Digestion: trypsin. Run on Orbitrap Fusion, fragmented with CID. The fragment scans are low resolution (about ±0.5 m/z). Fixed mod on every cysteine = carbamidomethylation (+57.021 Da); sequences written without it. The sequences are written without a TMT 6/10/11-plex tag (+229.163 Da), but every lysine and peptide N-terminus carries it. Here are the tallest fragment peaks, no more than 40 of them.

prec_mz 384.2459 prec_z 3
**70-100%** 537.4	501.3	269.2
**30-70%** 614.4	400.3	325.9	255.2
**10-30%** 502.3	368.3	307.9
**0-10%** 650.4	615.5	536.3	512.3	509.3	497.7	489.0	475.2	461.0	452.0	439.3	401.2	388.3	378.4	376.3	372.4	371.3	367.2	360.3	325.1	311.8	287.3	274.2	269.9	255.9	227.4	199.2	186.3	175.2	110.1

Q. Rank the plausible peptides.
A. GLHLINVR
Match confidence: very strong

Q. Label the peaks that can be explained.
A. 110.1 (imm H); 175.2 (y1); 269.2 (b3^2); 274.2 (y2); 287.3 (b1); 307.9 (y5^2); 325.9 (b4^2); 371.3 (y3-NH3); 376.3 (y6^2); 388.3 (y3); 400.3 (b2); 401.2 (b2 M+1); 439.3 (b6^2); 489.0 (b7^2); 501.3 (y4); 502.3 (y4 M+1); 509.3 (a3); 537.4 (b3); 614.4 (y5); 615.5 (y5 M+1); 650.4 (b4)

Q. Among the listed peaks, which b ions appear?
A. b1, b2, b3, b4, b6 and b7.